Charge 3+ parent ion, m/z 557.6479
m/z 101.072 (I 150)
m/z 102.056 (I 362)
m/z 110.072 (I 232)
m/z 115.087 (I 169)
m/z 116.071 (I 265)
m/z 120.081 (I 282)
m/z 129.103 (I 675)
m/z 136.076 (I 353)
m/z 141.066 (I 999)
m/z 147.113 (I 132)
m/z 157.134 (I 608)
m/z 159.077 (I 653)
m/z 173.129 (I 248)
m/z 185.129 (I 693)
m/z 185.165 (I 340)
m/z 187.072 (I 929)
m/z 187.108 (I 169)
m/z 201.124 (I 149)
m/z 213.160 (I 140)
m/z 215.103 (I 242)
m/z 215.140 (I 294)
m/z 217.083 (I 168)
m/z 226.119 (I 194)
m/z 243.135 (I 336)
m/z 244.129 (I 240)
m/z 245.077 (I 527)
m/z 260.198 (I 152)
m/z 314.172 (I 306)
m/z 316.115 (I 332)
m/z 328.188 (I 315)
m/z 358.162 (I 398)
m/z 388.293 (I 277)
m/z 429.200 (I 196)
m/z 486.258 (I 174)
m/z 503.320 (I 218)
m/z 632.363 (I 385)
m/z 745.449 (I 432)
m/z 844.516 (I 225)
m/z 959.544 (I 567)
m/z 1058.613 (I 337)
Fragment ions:
102.056  immonium E
129.103  y1-H2O
147.113  y1
159.077  a2
187.072  b2
260.198  y2
314.172  ELA internal
316.115  b3
328.188  LVD internal
358.162  DEL internal
388.293  y3
429.200  b4
486.258  IEDK internal
503.320  y4
632.363  y5
745.449  y6
844.516  y7
959.544  y8
1058.613  y9
Peptide: ADELALVDVIEDKLK (50%); alternatively ADELALVDVLEDKLK (50%)
These differ only by I and L, which have the same mass.
Measured neutral mass: 1669.922 Da

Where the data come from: Biological source: Homo sapiens. The sample: strain: EBV-transformed B-lymphoblastoid cell line; material: cells; medium: RPMI with 10% fetal calf serum; extract: HLA-DQ bound peptides, anti-DQ affinity purification and acid elution; method: nano-LC C18, Q Exactive data-dependent acquisition, positive mode. The experiment used HCD for fragmentation.